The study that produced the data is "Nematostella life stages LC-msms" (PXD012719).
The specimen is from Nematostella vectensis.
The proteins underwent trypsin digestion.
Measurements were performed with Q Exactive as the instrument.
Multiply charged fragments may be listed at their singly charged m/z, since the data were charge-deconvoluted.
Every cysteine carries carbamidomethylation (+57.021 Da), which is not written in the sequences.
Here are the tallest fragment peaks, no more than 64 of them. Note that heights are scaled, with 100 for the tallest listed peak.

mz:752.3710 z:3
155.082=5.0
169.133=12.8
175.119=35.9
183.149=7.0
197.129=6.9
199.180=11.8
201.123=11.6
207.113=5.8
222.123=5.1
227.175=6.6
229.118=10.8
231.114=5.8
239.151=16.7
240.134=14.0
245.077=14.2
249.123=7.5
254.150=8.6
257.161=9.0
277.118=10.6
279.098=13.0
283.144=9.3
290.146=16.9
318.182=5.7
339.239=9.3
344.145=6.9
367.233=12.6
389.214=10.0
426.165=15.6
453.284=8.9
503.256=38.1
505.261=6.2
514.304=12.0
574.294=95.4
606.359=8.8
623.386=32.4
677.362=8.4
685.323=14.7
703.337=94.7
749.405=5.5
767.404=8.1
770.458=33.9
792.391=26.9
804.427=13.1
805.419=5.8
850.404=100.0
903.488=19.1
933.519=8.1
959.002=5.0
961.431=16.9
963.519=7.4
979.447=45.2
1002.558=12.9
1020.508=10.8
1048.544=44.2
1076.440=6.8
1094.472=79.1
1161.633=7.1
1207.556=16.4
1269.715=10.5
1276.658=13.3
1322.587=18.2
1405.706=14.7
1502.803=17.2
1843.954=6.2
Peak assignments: {"169.133": "internal PV-28", "175.119": "y1", "197.129": "internal PV", "201.123": "internal DL-28", "229.118": "internal DL", "239.151": "b2-18", "240.134": "b2-17", "245.077": "internal DE", "249.123": "internal EF-28", "254.150": "internal PVG", "257.161": "b2", "277.118": "internal EF", "279.098": "internal YD", "290.146": "y2", "318.182": "internal GLF", "344.145": "internal DLD", "367.233": "internal PVGL", "389.214": "y3", "426.165": "internal FYD", "453.284": "b4", "503.256": "y4", "514.304": "internal PVGLF", "574.294": "y5", "606.359": "b6-17", "623.386": "b6", "677.362": "internal PVGLFY", "685.323": "y6-18", "703.337": "y6", "770.458": "b7", "850.404": "y7", "933.519": "b8", "961.431": "y8-18", "979.447": "y8", "1048.544": "b9", "1094.472": "y9", "1161.633": "b10", "1207.556": "y10", "1276.658": "b11", "1322.587": "y11", "1405.706": "b12"}
Matches: {"KQPVGLFYDLDEFEANVDR": "very strong, 99%"}
Formula: C102H151N25O33; Theoretical neutral mass: 2254.0906 Da; Precursor mass error: +0.2 ppm; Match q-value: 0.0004; Source protein: Orn/DAP/Arg decarboxylase 2 N-terminal domain-containing protein (NEMVEDRAFT_v1g237274, A7SHW6); Order taken from the database: K1-Q2, P3-V4, G5-L6